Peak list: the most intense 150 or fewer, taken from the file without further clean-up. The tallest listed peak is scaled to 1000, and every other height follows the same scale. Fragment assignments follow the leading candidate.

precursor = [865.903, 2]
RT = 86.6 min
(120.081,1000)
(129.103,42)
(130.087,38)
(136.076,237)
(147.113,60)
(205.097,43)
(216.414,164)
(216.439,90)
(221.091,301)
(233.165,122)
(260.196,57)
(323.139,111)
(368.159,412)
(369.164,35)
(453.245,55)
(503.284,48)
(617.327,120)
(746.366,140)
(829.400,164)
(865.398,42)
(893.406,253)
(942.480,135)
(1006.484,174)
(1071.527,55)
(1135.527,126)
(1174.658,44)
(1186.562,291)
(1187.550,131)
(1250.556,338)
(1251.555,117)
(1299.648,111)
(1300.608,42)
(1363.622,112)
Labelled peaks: 147.113 is y_1 +K | 260.196 is y_2 +L | 503.284 is y_4 +NE | 617.327 is y_5 +N | 746.366 is y_6 +E | 893.406 is y_7 +M[Oxidation] | 1006.484 is y_8 +I | 1135.527 is y_9 +E | 1250.556 is y_10 +D | 1363.622 is y_11 +I | 221.091 is b_2 +YG | 368.159 is b_3 +F | 129.103 is y_1-H2O | 130.087 is y_1-NH3 | 829.400 is y_7-CH4SO | 942.480 is y_8-CH4SO | 1071.527 is y_9-CH4SO | 1186.562 is y_10-CH4SO | 1299.648 is y_11-CH4SO | 205.097 is GF internal | 120.081 is imm(F) | 136.076 is imm(Y) | 369.164 is b_3 M+1 | 1251.555 is y_10 M+1
Putative IDs:
  YGFIDEIM[Oxidation]ENNELK (near certain)
Mods: oxidation on M8; Calculated monoisotopic mass: 1729.7869 Da; Share of listed intensity explained: 85%; Cleavages seen: 11 of 13; Protein: ATP-dependent Clp protease proteolytic subunit (clpP, Q8DST7); Residues: 183-196; Taxon: Streptococcus mutans; Measured neutral mass: 1729.791 Da

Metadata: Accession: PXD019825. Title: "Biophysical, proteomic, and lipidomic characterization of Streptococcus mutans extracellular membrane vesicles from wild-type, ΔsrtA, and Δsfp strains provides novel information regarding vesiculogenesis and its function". Species sampled: Streptococcus mutans serotype C. Conditions of this sample: material: cytoplasmic membrane; medium: Terleckyj defined medium; genotype: sfp deletion. Digestion of the proteins employed trypsin. Mass spectrometer: Q Exactive HF.